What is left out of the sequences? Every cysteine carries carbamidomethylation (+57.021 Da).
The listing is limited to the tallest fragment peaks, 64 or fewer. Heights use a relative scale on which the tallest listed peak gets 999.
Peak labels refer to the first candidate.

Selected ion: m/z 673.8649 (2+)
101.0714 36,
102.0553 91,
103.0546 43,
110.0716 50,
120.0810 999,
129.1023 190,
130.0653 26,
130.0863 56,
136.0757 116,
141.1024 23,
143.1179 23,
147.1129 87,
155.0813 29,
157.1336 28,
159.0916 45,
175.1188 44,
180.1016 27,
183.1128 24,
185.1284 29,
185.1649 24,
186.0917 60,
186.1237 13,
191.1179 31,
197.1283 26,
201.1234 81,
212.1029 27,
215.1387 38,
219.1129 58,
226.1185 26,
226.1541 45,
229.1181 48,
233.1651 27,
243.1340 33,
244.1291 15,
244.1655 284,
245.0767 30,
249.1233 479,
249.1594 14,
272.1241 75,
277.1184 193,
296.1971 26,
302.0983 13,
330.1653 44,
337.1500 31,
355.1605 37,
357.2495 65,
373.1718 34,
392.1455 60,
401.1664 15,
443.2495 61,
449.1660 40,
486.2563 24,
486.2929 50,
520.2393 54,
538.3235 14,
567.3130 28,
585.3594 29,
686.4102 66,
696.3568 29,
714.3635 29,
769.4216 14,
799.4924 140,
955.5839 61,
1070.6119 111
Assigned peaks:
  147.1129 y1
  244.1655 y2
  357.2495 y3
  486.2929 y4
  585.3594 y5
  686.4102 y6
  799.4924 y7
  955.5839 y9
  1070.6119 y10
  277.1184 b2
  392.1455 b3
  449.1660 b4
  129.1023 y1-H2O
  130.0863 y1-NH3
  226.1541 y2-H2O
  249.1233 a2
  183.1128 TV-H2O internal
  197.1283 LT-H2O internal
  201.1234 TV internal
  215.1387 LT internal
  229.1181 VE internal
  243.1340 EL internal
  245.0767 EN(+0.98) internal
  272.1241 N(+0.98)GV internal
  302.0983 EN(+0.98)G internal
  330.1653 TVE internal
  401.1664 EN(+0.98)GV internal
  443.2495 LTVE internal
  102.0553 immonium E
  120.0810 immonium F
Candidate: FEN(+0.98)GVLTVELPK, probability 99%
Molecular formula: C62H99N13O20 | Calculated monoisotopic mass: 1345.7129 Da | Precursor error: +1.7 ppm | Matched intensity: 76% | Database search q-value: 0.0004 | Measured neutral mass: 1345.715 Da | Residues whose order the peaks leave open: F1-E2

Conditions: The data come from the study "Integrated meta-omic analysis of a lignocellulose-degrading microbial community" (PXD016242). Sample conditions: organism: SEM1b microbial consortium (Ruminiclostridium thermocellum, Coprothermobacter proteolyticus, Methanothermobacter thermautotrophicus and others); material: cells from culture; medium: spruce cellulose medium; time: 13 h. enzyme=trypsin. Mass spectrometer Q Exactive, fragmentation HCD.